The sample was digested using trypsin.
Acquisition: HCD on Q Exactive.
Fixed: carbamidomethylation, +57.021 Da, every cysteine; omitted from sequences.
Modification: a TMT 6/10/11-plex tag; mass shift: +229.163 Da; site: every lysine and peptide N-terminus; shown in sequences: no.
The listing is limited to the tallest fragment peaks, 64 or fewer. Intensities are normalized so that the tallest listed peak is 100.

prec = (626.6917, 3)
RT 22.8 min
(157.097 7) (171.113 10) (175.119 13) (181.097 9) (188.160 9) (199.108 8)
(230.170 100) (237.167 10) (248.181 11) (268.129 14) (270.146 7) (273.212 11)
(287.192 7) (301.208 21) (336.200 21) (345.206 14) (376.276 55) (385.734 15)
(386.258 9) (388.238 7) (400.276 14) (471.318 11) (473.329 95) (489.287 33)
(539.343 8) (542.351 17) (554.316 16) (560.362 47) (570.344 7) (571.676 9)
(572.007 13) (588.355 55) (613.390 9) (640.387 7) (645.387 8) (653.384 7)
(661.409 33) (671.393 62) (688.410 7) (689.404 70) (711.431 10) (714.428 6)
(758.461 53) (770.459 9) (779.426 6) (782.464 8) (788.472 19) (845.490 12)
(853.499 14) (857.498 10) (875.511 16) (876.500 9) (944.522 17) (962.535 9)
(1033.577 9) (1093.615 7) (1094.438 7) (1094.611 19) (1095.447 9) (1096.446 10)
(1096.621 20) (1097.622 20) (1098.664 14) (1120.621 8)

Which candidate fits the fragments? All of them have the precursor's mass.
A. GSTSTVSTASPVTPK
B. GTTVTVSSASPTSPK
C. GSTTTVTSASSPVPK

Option B.

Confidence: confident
Annotation:
  171.113 internal PT-CO
  181.097 internal PT-H2O
  199.108 internal PT
  230.170 tag ion
  237.167 y2^2
  287.192 b1
  376.276 y1
  388.238 b2
  473.329 y2
  489.287 b3
  542.351 y3-H2O
  560.362 y3
  570.344 b4-H2O
  588.355 b4
  661.409 y4
  671.393 b5-H2O
  689.404 b5
  758.461 y5
  770.459 b6-H2O
  788.472 b6
  845.490 y6
  857.498 b7-H2O
  875.511 b7
  944.522 b8-H2O
  962.535 b8
  1033.577 b9